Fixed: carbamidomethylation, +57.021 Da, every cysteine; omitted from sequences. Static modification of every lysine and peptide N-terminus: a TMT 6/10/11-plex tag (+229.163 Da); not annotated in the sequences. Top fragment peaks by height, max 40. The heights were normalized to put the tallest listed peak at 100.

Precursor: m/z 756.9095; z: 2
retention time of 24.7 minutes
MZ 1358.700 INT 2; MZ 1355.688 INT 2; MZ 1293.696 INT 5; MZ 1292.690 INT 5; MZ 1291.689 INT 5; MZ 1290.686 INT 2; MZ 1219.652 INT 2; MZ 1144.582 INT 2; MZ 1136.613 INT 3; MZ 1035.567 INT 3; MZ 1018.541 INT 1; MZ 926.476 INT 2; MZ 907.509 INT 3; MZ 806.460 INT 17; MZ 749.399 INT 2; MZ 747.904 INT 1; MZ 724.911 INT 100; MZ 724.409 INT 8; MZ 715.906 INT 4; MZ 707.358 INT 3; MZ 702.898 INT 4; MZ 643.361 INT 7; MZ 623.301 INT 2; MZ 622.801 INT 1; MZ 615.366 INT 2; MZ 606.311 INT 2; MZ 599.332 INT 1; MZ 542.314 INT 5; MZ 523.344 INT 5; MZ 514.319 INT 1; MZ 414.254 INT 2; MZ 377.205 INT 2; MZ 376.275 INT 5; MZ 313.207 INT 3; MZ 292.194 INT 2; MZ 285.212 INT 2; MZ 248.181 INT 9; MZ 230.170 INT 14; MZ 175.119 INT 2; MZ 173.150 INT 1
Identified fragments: p-CH4SO²⁺ at 724.911, y5 at 806.460, tag ion at 230.170, b4-CH4SO at 643.361, y1 at 376.275, b3-CH4SO at 542.314, y2 at 523.344, y6 at 907.509, y7 at 1035.567, y8 at 1136.613, b4 at 707.358, b1 at 377.205, b7-CH4SO at 926.476, b2-CH4SO at 414.254, b3 at 606.311, y7-NH3 at 1018.541, p-H2O²⁺ at 747.904
Top hit: M(ox)TQTPGEFK (firm)
Modified residues: oxidation on M1 | Formula: C61[13C]8H111N13[15N]2O20S | Intensity explained: 72% | Source protein: Hemocyanin subunit 1 (A0A8K1X2Y2) | Position in protein: 160-168 | Order not fixed by the main ion series: P5-E7

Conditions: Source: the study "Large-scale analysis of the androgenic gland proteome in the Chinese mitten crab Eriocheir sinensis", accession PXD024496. Sample species: Eriocheir sinensis. Sample conditions: material: androgenic gland. Enzyme: trypsin. The peptide ions were fragmented by HCD; the mass spectrometer was Q Exactive HF.